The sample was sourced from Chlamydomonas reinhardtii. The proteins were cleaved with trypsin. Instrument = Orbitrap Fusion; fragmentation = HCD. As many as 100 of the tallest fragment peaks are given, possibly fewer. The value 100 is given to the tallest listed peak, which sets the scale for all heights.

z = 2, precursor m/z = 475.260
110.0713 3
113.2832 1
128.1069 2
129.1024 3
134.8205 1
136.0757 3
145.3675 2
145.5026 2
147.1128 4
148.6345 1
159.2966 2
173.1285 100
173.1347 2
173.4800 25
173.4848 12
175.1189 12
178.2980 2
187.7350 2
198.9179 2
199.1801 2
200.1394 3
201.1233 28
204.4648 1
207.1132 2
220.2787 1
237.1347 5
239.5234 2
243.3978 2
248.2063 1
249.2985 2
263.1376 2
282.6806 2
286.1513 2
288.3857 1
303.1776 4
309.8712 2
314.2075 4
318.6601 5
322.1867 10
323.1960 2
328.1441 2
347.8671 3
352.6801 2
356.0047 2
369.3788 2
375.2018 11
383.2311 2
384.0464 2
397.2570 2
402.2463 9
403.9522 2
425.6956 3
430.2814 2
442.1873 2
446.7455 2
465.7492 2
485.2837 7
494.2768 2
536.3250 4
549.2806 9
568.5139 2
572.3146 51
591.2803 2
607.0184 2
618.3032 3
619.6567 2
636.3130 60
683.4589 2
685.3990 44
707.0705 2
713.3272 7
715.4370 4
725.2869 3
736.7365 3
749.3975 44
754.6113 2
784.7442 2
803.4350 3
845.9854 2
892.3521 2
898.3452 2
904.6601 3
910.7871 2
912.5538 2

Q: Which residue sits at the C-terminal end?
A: Arginine, written R.

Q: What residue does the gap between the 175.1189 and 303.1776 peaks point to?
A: A difference of 128.0587 is observed; it matches glutamine (Q), residue mass 128.0586.

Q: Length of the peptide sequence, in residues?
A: Residue count: 8.

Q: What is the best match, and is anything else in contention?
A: {"SLISM[+15.9949]VQR": 0.99}

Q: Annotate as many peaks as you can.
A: 173.1285 a2 | 636.3130 y5 | 572.3146 y5-CH4SO | 685.3990 y6-CH4SO | 749.3975 y6 | 201.1233 b2 | 175.1189 y1 | 375.2018 y6 2+ | 549.2806 y4 | 402.2463 y3 | 485.2837 y4-CH4SO | 318.6601 y5 2+ | 303.1776 y2 | 314.2075 b3 | 618.3032 y5-H2O | 383.2311 b4-H2O | 286.1513 y2-NH3

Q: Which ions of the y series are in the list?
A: y1, y2, y3, y4, y5 and y6.

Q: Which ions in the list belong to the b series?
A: b2 and b3.

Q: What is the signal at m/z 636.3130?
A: m/z 636.3130 corresponds to y5, i.e. the last 5 residues (SMVQR), charge 1+.

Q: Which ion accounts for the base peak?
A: m/z 173.1285 is due to a2, that is, the first 2 residues (SL), charge 1+, minus CO.